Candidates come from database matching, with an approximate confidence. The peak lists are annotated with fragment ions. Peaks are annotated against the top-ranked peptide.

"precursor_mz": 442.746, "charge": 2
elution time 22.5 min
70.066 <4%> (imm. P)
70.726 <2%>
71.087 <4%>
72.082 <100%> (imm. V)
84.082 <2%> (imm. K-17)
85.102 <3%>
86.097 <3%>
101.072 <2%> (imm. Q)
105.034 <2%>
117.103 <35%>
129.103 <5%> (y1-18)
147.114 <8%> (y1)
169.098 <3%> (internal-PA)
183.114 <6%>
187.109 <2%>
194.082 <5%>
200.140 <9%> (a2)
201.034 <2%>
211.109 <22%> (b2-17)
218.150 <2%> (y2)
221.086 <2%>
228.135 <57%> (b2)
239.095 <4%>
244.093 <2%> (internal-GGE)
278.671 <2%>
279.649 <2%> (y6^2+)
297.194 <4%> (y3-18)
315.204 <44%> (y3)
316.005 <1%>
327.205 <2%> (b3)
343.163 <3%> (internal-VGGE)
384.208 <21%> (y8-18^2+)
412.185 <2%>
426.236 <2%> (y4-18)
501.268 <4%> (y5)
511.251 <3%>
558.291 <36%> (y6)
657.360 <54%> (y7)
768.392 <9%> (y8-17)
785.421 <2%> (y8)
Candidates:
* VQVGGEPAK, probability 0.99
Formula: C38H65N11O13; Explained intensity: 84%; Backbone bonds with an ion: 7 of 8; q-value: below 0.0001; Residues whose order the peaks leave open: G5-E6

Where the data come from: Proteins were digested with trypsin. MS used: Q Exactive.